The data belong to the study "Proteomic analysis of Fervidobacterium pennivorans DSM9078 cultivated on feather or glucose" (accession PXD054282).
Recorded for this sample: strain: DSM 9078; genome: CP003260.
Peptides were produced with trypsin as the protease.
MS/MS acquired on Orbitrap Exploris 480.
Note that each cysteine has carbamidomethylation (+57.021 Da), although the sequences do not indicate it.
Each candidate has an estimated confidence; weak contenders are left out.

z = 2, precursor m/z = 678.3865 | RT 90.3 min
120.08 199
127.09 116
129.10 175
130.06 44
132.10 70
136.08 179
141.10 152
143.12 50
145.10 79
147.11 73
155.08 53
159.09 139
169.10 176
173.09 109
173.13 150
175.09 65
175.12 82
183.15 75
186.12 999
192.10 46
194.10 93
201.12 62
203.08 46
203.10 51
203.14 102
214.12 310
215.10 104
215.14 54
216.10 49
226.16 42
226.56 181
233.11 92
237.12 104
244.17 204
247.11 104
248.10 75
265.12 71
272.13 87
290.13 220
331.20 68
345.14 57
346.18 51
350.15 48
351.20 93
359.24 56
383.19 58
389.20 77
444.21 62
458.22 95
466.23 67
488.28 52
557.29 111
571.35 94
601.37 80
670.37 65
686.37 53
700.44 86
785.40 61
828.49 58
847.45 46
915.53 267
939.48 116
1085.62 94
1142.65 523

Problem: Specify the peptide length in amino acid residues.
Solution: Peptide length = 13 residues.

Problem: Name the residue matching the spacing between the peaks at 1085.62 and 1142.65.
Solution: Subtraction gives 57.03, which matches the residue mass of glycine (G) (57.02).

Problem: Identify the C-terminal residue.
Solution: R, arginine.

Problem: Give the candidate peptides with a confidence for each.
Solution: NVGGLSQVLEALR
Probability correct: 0.99
Alternative assignments: none close

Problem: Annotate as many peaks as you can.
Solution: 175.12 [y(1) +R], 359.24 [y(3) +AL], 488.28 [y(4) +E], 601.37 [y(5) +L], 700.44 [y(6) +V], 828.49 [y(7) +Q], 915.53 [y(8) +S], 1085.62 [y(10) +GL], 1142.65 [y(11) +G], 214.12 [b(2) +NV], 186.12 [a(2)]